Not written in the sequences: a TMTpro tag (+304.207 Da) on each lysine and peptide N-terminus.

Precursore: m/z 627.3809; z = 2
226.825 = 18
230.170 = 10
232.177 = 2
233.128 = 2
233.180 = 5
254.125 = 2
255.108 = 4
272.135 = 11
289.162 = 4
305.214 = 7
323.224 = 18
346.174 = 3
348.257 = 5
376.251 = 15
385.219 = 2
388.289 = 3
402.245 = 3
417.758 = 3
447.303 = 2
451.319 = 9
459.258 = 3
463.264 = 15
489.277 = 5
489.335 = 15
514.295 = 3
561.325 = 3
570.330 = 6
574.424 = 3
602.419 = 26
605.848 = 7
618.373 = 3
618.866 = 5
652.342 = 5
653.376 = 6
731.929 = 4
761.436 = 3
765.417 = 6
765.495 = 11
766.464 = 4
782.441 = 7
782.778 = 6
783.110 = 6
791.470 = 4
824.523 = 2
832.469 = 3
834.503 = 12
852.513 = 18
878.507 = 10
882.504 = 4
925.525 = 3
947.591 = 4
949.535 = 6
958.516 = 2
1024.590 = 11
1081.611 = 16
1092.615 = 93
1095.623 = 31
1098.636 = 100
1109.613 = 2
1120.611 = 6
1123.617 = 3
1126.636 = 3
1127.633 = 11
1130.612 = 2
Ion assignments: y2 +NR = 289.162, y3 +I = 402.245, y4 +S = 489.277, y5 +Y = 652.342, y6 +L = 765.417, y7 +L = 878.507, b1 +A = 376.251, b2 +L = 489.335, b3 +L = 602.419, b5 +YS = 852.513, y2-NH3 = 272.135, y3-NH3 = 385.219, b5-H2O = 834.503, b6-H2O = 947.591, a1 = 348.257, a3 = 574.424, a5 = 824.523, prec-H2O^2 = 618.373, prec-NH3^2 = 618.866, tag ion = 305.214
Best match: ALLYSINR
Estimated confidence: 0.99
Precursor error: +0.7 ppm
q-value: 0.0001
Source protein: ABC transporter, substrate binding protein (appA, Q6ML31)
Organism: Bdellovibrio bacteriovorus
Measured neutral mass: 1252.747 Da
Residues the ladder does not order: N7-R8
Looks chimeric with: VVEEAPAPGITPELR (3+), giving y4 = 514.295, b4 = 761.436, b5 = 832.469, y8 = 882.504

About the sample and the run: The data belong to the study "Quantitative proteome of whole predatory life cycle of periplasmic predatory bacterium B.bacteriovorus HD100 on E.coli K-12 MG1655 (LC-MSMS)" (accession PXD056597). Sampled organism(s): Bdellovibrio bacteriovorus HD100. Conditions of this sample: strain: HD100 and K-12 MG1655; material: cell pellet; genotype: wild type; medium: Ca/HEPES buffer. Enzyme used for proteolysis: trypsin. The instrument in this experiment was Orbitrap Fusion Lumos.